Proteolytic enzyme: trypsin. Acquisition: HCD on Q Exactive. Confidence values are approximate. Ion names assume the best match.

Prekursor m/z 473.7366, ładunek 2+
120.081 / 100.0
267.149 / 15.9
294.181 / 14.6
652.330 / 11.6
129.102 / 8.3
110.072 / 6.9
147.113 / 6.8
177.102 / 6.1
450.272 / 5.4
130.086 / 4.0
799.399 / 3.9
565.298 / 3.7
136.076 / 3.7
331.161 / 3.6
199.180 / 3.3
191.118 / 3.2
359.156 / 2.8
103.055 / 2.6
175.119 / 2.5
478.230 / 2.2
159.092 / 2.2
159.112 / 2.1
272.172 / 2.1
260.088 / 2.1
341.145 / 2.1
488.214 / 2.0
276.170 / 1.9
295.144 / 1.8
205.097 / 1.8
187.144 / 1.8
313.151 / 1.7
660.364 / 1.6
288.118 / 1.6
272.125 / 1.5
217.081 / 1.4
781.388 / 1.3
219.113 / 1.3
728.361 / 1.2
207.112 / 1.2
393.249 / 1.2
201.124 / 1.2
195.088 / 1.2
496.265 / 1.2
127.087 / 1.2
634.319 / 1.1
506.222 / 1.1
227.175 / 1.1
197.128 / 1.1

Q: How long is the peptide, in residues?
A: Residue count: 8.

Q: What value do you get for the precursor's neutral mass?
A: Neutral mass: 945.459 Da; formula: (m/z − 1.00728) × 2.

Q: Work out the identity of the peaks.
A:
  120.08 immonium F
  267.15 internal FF-CO
  294.18 y2
  129.10 y1-H2O
  147.11 y1
  130.09 y1-NH3
  799.40 y7
  191.12 a2
  359.16 internal ATDA
  478.23 a5
  488.21 b5-H2O
  276.17 y2-H2O
  295.14 internal FF
  288.12 internal ATD
  217.08 internal TD
  781.39 y7-H2O
  219.11 b2
  728.36 y6
  506.22 b5

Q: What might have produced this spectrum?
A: FATDAFFK, firm, 99%

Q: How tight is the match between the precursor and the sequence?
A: Computed m/z 473.7371, giving -1.0 ppm error.